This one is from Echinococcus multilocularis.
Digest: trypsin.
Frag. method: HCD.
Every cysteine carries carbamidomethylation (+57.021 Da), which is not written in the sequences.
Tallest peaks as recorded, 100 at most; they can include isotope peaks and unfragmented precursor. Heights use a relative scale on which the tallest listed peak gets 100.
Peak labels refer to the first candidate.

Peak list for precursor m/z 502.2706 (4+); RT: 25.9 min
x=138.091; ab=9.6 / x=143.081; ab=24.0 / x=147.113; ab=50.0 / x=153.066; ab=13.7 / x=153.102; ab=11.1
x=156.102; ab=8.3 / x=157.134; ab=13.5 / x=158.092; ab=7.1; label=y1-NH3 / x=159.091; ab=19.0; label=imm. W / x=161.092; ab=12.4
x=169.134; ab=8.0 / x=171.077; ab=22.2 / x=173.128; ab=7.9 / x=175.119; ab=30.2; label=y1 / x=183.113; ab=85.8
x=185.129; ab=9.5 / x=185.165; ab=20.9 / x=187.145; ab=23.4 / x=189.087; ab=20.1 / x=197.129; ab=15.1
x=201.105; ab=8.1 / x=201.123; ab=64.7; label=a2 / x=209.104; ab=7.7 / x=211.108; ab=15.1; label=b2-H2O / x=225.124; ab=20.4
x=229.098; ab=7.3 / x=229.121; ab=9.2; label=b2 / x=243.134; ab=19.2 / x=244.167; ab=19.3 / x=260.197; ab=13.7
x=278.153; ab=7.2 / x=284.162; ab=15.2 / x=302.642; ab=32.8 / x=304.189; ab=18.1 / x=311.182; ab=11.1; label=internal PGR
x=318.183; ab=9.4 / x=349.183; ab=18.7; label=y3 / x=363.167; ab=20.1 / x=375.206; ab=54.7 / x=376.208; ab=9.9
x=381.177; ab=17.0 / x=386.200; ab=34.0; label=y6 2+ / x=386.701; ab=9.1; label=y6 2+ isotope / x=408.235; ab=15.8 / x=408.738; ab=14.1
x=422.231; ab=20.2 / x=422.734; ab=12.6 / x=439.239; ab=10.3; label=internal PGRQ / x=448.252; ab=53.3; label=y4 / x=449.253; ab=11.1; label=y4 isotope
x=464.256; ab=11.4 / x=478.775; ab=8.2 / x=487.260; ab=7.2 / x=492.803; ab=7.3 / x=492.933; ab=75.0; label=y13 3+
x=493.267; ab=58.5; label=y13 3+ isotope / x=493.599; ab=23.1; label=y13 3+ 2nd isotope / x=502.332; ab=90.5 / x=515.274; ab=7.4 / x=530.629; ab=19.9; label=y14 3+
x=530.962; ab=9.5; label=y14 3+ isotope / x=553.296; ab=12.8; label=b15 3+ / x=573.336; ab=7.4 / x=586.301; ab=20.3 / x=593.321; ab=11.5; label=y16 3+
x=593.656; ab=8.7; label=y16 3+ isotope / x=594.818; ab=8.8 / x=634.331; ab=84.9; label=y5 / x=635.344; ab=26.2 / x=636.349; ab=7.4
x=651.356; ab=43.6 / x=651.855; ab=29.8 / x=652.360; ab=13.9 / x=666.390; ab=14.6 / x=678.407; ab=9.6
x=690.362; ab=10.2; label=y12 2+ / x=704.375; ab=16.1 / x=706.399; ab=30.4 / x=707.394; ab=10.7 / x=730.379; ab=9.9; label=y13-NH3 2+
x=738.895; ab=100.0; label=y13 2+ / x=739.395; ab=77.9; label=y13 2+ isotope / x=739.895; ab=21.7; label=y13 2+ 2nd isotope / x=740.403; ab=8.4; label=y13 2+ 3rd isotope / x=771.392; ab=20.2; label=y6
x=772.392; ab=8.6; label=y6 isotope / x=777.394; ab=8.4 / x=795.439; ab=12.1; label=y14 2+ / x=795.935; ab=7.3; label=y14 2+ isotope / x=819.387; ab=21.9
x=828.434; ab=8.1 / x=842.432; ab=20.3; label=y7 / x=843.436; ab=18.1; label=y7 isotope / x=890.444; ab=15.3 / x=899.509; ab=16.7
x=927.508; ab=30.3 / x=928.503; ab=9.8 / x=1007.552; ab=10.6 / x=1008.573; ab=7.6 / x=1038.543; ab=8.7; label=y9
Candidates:
  EVSTLPGRQPVAHWVSSR, 0.99
Modifications: none
Monoisotopic mass: 2005.0494 Da
Backbone bonds with an ion: 11 of 17
Observed mass: 2005.053 Da